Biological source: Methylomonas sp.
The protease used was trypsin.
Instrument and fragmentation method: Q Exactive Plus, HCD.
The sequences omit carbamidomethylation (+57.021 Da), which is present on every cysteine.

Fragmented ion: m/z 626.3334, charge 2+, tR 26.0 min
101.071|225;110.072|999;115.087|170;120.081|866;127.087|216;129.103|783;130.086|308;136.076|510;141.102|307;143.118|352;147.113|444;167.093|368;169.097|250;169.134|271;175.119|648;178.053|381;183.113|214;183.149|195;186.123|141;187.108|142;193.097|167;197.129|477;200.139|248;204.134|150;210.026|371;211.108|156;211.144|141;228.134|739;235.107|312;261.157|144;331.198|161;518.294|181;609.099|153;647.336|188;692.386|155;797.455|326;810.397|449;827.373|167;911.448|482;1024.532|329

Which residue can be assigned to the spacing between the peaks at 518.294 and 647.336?
The interval measures 129.042 and matches glutamate (E), residue mass 129.043.

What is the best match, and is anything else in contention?
INLTYEETLR
Conf.: high, 99%

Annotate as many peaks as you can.
136.076 -> imm Y, 175.119 -> y1, 200.139 -> a2, 211.108 -> b2-17, 228.134 -> b2, 518.294 -> y4, 647.336 -> y5, 810.397 -> y6, 911.448 -> y7, 1024.532 -> y8

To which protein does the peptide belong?
Secretion system protein E (A1353_14090, A0A177MDN2, Methylomonas methanica), residues 419 to 428; it is shared, with other genes numbering 3.

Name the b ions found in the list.
b2.